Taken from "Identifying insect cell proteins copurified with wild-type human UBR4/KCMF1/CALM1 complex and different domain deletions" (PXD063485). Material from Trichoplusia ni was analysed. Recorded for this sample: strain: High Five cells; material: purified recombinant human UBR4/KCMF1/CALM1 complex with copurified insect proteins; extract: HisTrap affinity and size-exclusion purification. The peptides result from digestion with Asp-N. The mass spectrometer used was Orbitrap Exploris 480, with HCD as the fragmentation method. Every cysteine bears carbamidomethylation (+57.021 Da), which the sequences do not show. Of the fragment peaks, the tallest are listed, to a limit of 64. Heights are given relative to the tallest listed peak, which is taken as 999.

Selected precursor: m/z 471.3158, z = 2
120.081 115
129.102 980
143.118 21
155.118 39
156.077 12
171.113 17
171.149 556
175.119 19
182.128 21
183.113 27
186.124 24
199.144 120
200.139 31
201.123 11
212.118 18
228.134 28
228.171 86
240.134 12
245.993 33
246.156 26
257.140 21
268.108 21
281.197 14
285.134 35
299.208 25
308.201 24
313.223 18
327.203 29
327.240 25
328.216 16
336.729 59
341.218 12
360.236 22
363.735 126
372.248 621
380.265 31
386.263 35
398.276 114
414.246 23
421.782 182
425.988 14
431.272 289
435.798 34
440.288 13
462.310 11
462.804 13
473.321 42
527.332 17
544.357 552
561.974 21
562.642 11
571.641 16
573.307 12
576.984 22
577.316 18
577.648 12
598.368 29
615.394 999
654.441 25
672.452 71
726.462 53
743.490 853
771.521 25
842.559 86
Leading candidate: VVKAIGKRA - very high, 99%
Modified residues: none | Elemental formula: C42H80N14O10 | Error: -1.2 ppm | Share of listed intensity explained: 72% | Backbone bonds with an ion: 6 of 8 | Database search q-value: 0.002 | Protein: Large ribosomal subunit protein eL6 (LOC113503104, A0A7E5WJ27) | Protein positions: 238-246 | Specificity: one end was not made by the enzyme | Residues the ladder does not order: G6-K7, R8-A9
Identified fragments: 143.118: int(IG-CO), 171.113: int(IG), 171.149: a2, 186.124: int(GK), 199.144: b2, 200.139: int(KA), 228.171: int(VK), 246.156: y2, 299.208: int(VKA), 308.201: y6^2, 313.223: int(KAI), 327.240: b3, 363.735: y7-NH3^2, 372.248: y7^2, 380.265: b4-H2O, 398.276: b4, 414.246: y4-NH3, 421.782: y8^2, 431.272: y4, 462.310: precursor-H2O^2, 462.804: precursor-NH3^2, 527.332: y5-NH3, 544.357: y5, 598.368: y6-NH3, 615.394: y6, 726.462: y7-NH3, 743.490: y7, 842.559: y8